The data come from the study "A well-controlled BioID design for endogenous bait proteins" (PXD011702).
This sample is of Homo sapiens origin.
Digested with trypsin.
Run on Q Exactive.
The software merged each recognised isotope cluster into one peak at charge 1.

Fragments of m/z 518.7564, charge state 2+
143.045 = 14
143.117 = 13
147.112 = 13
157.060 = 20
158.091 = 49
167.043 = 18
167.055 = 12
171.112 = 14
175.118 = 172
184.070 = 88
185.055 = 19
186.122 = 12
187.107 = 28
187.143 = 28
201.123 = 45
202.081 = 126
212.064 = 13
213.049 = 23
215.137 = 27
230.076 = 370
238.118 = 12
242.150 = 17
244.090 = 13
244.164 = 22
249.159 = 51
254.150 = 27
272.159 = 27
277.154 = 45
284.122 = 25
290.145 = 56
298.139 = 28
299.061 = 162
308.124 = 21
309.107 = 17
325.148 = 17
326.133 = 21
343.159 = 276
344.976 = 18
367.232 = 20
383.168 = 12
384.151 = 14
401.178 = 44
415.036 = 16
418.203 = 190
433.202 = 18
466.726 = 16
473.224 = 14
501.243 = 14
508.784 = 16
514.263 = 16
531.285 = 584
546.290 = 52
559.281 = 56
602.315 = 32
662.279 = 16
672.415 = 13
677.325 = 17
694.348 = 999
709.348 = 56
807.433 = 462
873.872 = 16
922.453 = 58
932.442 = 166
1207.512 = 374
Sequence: NDLYLQDR, near certain
Elemental formula: C44H69N13O16
Precursor mass error: -0.3 ppm
From protein: Bifunctional ligase/repressor BirA (birA, P06709)
Protein positions: 175-182
Species: Escherichia coli
Specificity: one end was not made by the enzyme
Annotated peaks:
143.045 = 14 [?]
143.117 = 13 [?]
147.112 = 13 [?]
157.060 = 20 [?]
158.091 = 49 [y1-NH3]
167.043 = 18 [?]
167.055 = 12 [?]
171.112 = 14 [?]
175.118 = 172 [y1]
184.070 = 88 [?]
185.055 = 19 [?]
186.122 = 12 [?]
187.107 = 28 [?]
187.143 = 28 [?]
201.123 = 45 [?]
202.081 = 126 [a2]
212.064 = 13 [b2-H2O]
213.049 = 23 [b2-NH3]
215.137 = 27 [?]
230.076 = 370 [b2]
238.118 = 12 [?]
242.150 = 17 [int(LQ)]
244.090 = 13 [int(QD)]
244.164 = 22 [?]
249.159 = 51 [int(LY-CO)]
254.150 = 27 [?]
272.159 = 27 [?]
277.154 = 45 [int(LY)]
284.122 = 25 [?]
290.145 = 56 [y2]
298.139 = 28 [?]
299.061 = 162 [?]
308.124 = 21 [?]
309.107 = 17 [?]
325.148 = 17 [b3-H2O]
326.133 = 21 [b3-NH3]
343.159 = 276 [b3]
344.976 = 18 [?]
367.232 = 20 [?]
383.168 = 12 [?]
384.151 = 14 [?]
401.178 = 44 [y3-NH3]
415.036 = 16 [?]
418.203 = 190 [y3]
433.202 = 18 [?]
466.726 = 16 [?]
473.224 = 14 [?]
501.243 = 14 [?]
508.784 = 16 [?]
514.263 = 16 [y4-NH3]
531.285 = 584 [y4]
546.290 = 52 [?]
559.281 = 56 [?]
602.315 = 32 [?]
662.279 = 16 [?]
672.415 = 13 [?]
677.325 = 17 [y5-NH3]
694.348 = 999 [y5]
709.348 = 56 [?]
807.433 = 462 [y6]
873.872 = 16 [?]
922.453 = 58 [y7]
932.442 = 166 [?]
1207.512 = 374 [?]